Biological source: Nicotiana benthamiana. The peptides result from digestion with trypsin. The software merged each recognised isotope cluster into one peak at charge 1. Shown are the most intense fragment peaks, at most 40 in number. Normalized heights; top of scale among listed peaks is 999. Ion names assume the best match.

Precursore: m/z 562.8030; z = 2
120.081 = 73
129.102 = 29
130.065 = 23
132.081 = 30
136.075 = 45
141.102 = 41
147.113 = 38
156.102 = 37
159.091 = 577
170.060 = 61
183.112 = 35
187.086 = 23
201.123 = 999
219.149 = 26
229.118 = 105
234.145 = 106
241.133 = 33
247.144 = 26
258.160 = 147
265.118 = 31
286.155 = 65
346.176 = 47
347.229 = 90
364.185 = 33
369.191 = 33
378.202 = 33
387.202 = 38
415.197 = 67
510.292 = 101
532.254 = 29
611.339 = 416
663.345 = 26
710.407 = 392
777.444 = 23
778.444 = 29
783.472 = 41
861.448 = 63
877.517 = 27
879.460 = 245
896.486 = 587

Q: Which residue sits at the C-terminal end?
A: K, that is, lysine.

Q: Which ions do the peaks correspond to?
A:
129.102 → y1-H2O
136.075 → Imm-Y
147.113 → y1
159.091 → Imm-W
201.123 → a2
229.118 → b2
234.145 → y2
258.160 → internal-WV-CO
265.118 → internal-TY
286.155 → internal-WV
346.176 → internal-VTY-H2O
347.229 → y3
364.185 → internal-VTY
378.202 → internal-TYL
387.202 → a3
415.197 → b3
510.292 → y4
611.339 → y5
710.407 → y6
879.460 → y7-NH3
896.486 → y7

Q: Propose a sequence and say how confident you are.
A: DIWVTYLSK
Estimated confidence: firm, 99%

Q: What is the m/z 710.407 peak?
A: mz=710.407; ion=y6; description=the last 6 residues (VTYLSK), charge 1+

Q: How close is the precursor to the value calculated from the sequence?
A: Error in ppm: +0.1 (calculated m/z 562.8030).

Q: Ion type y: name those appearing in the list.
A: y1, y2, y3, y4, y5, y6 and y7.